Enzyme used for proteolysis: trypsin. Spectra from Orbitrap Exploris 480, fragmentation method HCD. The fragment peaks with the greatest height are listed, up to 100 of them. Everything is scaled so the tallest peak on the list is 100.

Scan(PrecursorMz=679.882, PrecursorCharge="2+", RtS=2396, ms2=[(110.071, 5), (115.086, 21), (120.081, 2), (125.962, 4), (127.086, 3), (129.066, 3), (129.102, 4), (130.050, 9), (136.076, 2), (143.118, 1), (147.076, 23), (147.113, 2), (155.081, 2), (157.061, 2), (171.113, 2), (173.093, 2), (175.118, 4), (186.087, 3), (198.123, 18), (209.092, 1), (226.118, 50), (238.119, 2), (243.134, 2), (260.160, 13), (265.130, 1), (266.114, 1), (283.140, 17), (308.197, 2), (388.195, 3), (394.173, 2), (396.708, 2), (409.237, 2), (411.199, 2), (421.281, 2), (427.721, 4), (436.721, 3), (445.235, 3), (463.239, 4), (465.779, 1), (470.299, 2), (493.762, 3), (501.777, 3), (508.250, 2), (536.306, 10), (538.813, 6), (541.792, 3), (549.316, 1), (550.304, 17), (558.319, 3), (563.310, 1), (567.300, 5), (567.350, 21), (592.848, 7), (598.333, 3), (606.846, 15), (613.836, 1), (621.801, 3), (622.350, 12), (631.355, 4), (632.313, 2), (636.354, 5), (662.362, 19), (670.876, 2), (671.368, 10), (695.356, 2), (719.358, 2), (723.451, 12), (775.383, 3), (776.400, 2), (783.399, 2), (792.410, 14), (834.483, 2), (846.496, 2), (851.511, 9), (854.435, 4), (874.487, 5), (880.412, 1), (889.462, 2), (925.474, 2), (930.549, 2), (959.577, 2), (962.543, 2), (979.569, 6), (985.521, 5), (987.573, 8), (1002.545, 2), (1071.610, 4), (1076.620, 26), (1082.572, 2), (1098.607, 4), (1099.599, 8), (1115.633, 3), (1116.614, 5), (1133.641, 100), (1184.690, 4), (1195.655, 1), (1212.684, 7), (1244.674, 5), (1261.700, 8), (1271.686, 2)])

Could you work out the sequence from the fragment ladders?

The 2+ precursor ion, m/z 679.882, has neutral mass 1357.749 Da.

y ladder as read from the C-terminus, with water plus a proton (19.018) as the base:
y1 147.076: +128.058 = Q
y2 260.160: +113.084 = L/I
y4 470.299: +210.139 = a mass that would fit L/I + P
y5 567.350: +97.051 = P
y6 723.451: +156.101 = R
y7 851.511: +128.060 = Q
y8 979.569: +128.058 = Q
y9 1076.620: +97.051 = P
y10 1133.641: +57.021 = G
y11 1261.700: +128.059 = Q
Interval from the last y ion to the full peptide (MH+): 97.06 = P

b ladder (N-terminus first), start = proton (1.007):
b2 226.118: +225.111 = a mass that would fit P + Q
b3 283.140: +57.022 = G
b5 508.250: +225.110 = a mass that would fit P + Q
b7 792.410: +284.160 = a mass that would fit Q + R
b8 889.462: +97.052 = P
b10 1099.599: +210.137 = a mass that would fit L/I + P
b11 1212.684: +113.085 = L/I
Difference between MH+ less water and the last b ion: 128.06 = Q

Reading, N- to C-terminus: PQGPQQRP[gap 210.137]LQ (unresolved stretches are given as masses). Leu and Ile weigh the same, so both are written L.

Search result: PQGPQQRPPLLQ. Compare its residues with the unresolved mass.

- PL: calculated 210.137, observed 210.137
Peptide mass: 1357.747 Da (calculated).

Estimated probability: 99%
What each peak is:
  147.076 y1
  260.160 y2
  470.299 y4
  567.350 y5
  723.451 y6
  851.511 y7
  979.569 y8
  1076.620 y9
  538.813 y9++
  1133.641 y10
  1261.700 y11
  631.355 y11++
  226.118 b2
  283.140 b3
  508.250 b5
  792.410 b7
  396.708 b7++
  889.462 b8
  445.235 b8++
  493.762 b9++
  1099.599 b10
  550.304 b10++
  1212.684 b11
  606.846 b11++
  129.066 y1-H2O
  130.050 y1-NH3
  243.134 y2-NH3
  834.483 y7-NH3
  962.543 y8-NH3
  1116.614 y10-NH3
  1244.674 y11-NH3
  209.092 b2-NH3
  265.130 b3-H2O
  266.114 b3-NH3
  775.383 b7-NH3
  388.195 b7-NH3++
  436.721 b8-NH3++
  1082.572 b10-NH3
  541.792 b10-NH3++
  1195.655 b11-NH3
  598.333 b11-NH3++
  198.123 a2
  1071.610 a10
  1184.690 a11
  670.876 parent-H2O++
  671.368 parent-NH3++
  127.086 int(GP-CO)
  155.081 int(GP)
  186.087 int(QG)
  308.197 int(PPL)
  411.199 int(QGPQ)
  421.281 int(PPLL)